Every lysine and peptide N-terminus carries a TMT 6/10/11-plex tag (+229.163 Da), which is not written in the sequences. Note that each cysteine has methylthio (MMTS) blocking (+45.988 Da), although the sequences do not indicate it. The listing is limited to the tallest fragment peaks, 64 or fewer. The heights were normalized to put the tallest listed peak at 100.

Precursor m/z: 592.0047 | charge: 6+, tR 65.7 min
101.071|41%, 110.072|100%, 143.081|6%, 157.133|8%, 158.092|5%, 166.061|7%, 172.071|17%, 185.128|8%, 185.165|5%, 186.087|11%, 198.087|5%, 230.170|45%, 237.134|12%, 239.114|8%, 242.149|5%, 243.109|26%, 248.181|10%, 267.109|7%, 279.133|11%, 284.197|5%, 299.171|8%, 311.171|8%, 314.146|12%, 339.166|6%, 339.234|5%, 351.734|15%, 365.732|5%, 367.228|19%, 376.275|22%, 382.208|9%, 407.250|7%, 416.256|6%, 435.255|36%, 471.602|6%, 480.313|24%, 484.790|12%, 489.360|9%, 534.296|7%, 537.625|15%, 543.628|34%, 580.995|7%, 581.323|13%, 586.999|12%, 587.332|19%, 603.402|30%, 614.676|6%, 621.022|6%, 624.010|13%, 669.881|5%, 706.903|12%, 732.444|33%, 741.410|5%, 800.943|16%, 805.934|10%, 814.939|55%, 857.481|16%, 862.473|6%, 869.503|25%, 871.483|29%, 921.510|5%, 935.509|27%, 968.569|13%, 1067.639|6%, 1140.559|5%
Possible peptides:
1. HLLHTVNRPDSELQLAAGNALVVHENLK: very strong
Modifications: only the fixed ones
Chemical formula: C151[13C]8H262N44[15N]2O45
Calculated mass: 3545.9836 Da
Matched intensity: 80%
Bonds covered: 15 of 27
Neutral mass: 3545.985 Da
Order taken from the database: L3-H4, V6-D10, S11-E12, L15-L21
Fragment annotation:
101.071|41% <Imm-Q>, 110.072|100% <Imm-H>, 143.081|6% <internal AA>, 157.133|8% <internal LA-28>, 158.092|5% <internal NA-28>, 166.061|7% <unknown>, 172.071|17% <internal GN>, 185.128|8% <internal LA>, 185.165|5% <unknown>, 186.087|11% <internal NA>, 198.087|5% <unknown>, 230.170|45% <intact tag>, 237.134|12% <internal VH>, 239.114|8% <internal HT>, 242.149|5% <internal LQ>, 243.109|26% <internal AGN>, 248.181|10% <unknown>, 267.109|7% <internal HE>, 279.133|11% <unknown>, 284.197|5% <internal ALV>, 299.171|8% <internal NAL>, 311.171|8% <unknown>, 314.146|12% <internal AAGN>, 339.166|6% <unknown>, 339.234|5% <a1>, 351.734|15% <unknown>, 365.732|5% <b4^2>, 367.228|19% <b1>, 376.275|22% <y1>, 382.208|9% <unknown>, 407.250|7% <b5-18^2>, 416.256|6% <b5^2>, 435.255|36% <y5^2>, 471.602|6% <b10^3>, 480.313|24% <b2>, 484.790|12% <y6^2>, 489.360|9% <y2>, 534.296|7% <unknown>, 537.625|15% <unknown>, 543.628|34% <b12^3>, 580.995|7% <unknown>, 581.323|13% <b13^3>, 586.999|12% <unknown>, 587.332|19% <unknown>, 603.402|30% <y3>, 614.676|6% <unknown>, 621.022|6% <unknown>, 624.010|13% <b14^3>, 669.881|5% <unknown>, 706.903|12% <b10^2>, 732.444|33% <y4>, 741.410|5% <b11-18^2>, 800.943|16% <unknown>, 805.934|10% <b12-18^2>, 814.939|55% <b12^2>, 857.481|16% <unknown>, 862.473|6% <b13-18^2>, 869.503|25% <y5>, 871.483|29% <b13^2>, 921.510|5% <unknown>, 935.509|27% <b14^2>, 968.569|13% <y6>, 1067.639|6% <y7>, 1140.559|5% <unknown>

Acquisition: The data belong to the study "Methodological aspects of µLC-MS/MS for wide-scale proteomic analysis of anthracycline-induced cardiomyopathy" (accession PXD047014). Sample from Oryctolagus cuniculus. Recorded for this sample: strain: New Zealand White; material: left ventricular myocardium; tmt channels: daunorubicin-treated and saline control, 3 animals each. Digestion of the proteins employed trypsin. The instrument in this experiment was Q Exactive; ions were fragmented by HCD.